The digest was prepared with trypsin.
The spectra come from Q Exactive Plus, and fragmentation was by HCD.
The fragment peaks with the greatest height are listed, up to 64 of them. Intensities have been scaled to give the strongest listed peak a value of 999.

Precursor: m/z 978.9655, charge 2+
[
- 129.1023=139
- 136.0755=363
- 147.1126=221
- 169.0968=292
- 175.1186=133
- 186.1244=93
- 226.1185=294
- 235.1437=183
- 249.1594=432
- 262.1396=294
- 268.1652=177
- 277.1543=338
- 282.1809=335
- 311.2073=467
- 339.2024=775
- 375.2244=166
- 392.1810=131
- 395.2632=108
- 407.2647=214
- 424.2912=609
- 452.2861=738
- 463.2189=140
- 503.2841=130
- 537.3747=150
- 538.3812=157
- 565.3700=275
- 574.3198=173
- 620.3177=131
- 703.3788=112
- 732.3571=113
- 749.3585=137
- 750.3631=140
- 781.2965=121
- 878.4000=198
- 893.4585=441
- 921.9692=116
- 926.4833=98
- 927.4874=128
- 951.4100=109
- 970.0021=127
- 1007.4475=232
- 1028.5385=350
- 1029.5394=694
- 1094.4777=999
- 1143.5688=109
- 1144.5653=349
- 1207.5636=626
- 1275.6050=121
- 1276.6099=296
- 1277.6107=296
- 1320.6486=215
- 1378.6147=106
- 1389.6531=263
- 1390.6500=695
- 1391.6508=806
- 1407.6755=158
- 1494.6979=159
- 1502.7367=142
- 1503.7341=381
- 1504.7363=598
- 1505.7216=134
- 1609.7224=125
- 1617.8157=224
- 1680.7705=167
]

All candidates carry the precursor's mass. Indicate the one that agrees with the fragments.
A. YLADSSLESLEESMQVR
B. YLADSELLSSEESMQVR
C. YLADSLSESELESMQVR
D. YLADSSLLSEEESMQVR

The answer is YLADSSLLSEEESMQVR, option D. Matched b and y fragment ions: 13 for A, 10 for B, 11 for C and 15 for D.

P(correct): 99%
Fragment annotation: {"175.12": "y1", "620.32": "y5", "749.36": "y6", "878.40": "y7", "1007.45": "y8", "1094.48": "y9", "1207.56": "y10", "1320.65": "y11", "1407.68": "y12", "1494.70": "y13", "1609.72": "y14", "1680.77": "y15", "277.15": "b2", "463.22": "b4", "750.36": "b7", "1389.65": "y12-H2O", "1390.65": "y12-NH3", "732.36": "b7-H2O", "249.16": "a2", "136.08": "imm Y", "1391.65": "y12-NH3 13C"}